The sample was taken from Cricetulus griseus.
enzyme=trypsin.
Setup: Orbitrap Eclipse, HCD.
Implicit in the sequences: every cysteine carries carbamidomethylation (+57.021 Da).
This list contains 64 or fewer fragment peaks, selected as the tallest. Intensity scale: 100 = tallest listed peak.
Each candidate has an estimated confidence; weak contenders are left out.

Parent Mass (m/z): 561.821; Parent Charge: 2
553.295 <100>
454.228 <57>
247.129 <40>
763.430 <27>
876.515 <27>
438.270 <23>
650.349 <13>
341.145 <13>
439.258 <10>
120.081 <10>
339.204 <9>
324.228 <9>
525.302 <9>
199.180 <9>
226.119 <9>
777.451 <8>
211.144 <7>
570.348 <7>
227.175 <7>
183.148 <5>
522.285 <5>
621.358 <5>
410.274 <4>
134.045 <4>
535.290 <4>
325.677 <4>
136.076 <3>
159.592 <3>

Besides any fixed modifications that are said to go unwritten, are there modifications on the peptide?
No modification to report.

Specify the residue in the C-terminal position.
Residue: aspartate (D).

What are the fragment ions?
134.045,y1
183.148,internal PI-CO
199.180,internal IL-CO
211.144,internal PI
226.119,internal PQ
227.175,internal IL
247.129,y2
324.228,internal PIL
339.204,internal PQL
341.145,b3
438.270,internal PQLV
454.228,b4
525.302,a5
535.290,b5-H2O
553.295,b5
570.348,y5
650.349,b6
763.430,b7
876.515,b8

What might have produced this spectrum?
DPQLVPILID, 99%